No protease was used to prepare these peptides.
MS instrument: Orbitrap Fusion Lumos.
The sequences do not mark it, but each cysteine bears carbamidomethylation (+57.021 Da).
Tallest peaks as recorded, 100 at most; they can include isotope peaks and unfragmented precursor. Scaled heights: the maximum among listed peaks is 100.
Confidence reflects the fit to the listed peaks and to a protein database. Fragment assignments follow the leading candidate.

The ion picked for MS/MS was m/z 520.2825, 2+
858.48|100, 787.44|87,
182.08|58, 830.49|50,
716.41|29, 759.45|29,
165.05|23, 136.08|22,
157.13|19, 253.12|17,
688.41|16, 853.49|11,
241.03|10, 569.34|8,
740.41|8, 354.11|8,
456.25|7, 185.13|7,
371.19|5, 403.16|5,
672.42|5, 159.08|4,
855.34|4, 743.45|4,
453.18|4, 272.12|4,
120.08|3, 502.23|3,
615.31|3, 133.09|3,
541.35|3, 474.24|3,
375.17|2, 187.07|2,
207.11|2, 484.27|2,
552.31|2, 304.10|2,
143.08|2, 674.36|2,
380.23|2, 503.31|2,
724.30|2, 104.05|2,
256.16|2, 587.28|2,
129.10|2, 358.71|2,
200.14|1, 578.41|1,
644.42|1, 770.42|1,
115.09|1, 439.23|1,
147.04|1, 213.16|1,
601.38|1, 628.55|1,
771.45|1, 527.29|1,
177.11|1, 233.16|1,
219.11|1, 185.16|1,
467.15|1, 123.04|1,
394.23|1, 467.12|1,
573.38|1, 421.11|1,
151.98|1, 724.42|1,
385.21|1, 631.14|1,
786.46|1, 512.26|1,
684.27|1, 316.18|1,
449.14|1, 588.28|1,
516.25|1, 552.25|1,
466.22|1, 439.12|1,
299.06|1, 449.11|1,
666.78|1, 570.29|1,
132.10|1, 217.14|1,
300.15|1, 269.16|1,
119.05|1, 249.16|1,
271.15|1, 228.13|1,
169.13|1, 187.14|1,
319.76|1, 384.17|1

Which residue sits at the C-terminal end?
Tyrosine, written Y.

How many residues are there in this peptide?
Peptide length = 9 residues.

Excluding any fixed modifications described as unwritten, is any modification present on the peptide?
No reportable modification.

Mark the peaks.
182.08: y1 +Y | 253.12: y2 +A | 740.41: y6 | 853.49: y7 +I | 187.07: b2 +DA | 300.15: b3 +I | 456.25: b4 +R | 569.34: b5 +L | 716.41: b6 +F | 358.71: b6^2 | 787.44: b7 +A | 394.23: b7^2 | 858.48: b8 +A | 439.23: b4-NH3 | 552.31: b5-NH3 | 770.42: b7-NH3 | 159.08: a2 | 541.35: a5 | 688.41: a6 | 759.45: a7 | 830.49: a8 | 115.09: int(AA-CO) | 143.08: int(AA) | 157.13: int(AI-CO) | 185.13: int(AI) | 219.11: int(FA) | 120.08: immonium F | 136.08: immonium Y

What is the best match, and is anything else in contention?
  DAIRLFAAY, confident, 99%

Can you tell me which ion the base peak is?
The ion at m/z 858.48 is b8, corresponding to the first 8 residues (DAIRLFAA), charge 1+.

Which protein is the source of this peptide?
Phosphatidylinositol-binding clathrin assembly protein (PICALM, Q13492, Homo sapiens), residues 203 to 211.